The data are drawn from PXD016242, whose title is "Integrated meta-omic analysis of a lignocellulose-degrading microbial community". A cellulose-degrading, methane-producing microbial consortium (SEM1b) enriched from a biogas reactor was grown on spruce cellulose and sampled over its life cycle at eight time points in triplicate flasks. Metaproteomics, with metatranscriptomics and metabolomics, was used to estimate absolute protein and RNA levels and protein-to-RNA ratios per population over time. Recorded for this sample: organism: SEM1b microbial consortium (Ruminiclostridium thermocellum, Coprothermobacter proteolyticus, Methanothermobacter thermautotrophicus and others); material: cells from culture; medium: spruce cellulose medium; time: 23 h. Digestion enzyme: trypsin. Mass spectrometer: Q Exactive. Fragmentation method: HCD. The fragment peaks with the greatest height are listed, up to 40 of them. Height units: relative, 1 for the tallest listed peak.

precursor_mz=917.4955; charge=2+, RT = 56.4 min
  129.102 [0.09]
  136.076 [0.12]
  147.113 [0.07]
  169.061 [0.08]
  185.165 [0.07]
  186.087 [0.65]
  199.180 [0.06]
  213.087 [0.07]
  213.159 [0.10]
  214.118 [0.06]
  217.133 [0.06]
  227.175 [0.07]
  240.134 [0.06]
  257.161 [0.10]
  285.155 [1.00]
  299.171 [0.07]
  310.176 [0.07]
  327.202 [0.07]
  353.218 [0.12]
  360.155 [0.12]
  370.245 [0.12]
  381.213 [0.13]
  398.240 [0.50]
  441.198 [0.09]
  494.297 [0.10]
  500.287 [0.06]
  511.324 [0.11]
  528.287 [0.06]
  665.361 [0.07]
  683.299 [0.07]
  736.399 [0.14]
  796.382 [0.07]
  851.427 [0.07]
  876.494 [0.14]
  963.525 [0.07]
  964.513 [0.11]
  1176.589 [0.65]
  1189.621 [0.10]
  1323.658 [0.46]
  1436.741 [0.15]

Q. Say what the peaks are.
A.
- 147.113: y1 +K
- 310.176: y2 +Y
- 381.213: y3 +A
- 494.297: y4 +I
- 665.361: y6 +GN
- 736.399: y7 +A
- 851.427: y8 +D
- 964.513: y9 +L
- 1176.589: y11 +PD
- 1323.658: y12 +F
- 1436.741: y13 +I
- 186.087: b2 +AN
- 285.155: b3 +V
- 398.240: b4 +L
- 511.324: b5 +I
- 129.102: y1-H2O
- 169.061: b2-NH3
- 257.161: a3
- 370.245: a4
- 185.165: internal-VL-CO
- 199.180: internal-LI-CO
- 213.087: internal-PD
- 213.159: internal-VL
- 214.118: internal-NV
- 227.175: internal-LI
- 299.171: internal-NIA
- 327.202: internal-NVL
- 360.155: internal-FPD
- 441.198: internal-PDLD
- 136.076: imm. Y

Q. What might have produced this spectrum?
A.
* ANVLIFPDLDAGNIAYK - 99%

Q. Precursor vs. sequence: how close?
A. The m/z should be 917.4909 in theory, so the error is +5.0 ppm.

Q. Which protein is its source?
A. Phosphate acetyltransferase (pta, O52593, Acetivibrio thermocellus), residues 266 to 282.

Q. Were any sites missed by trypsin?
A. Missed sites: 0.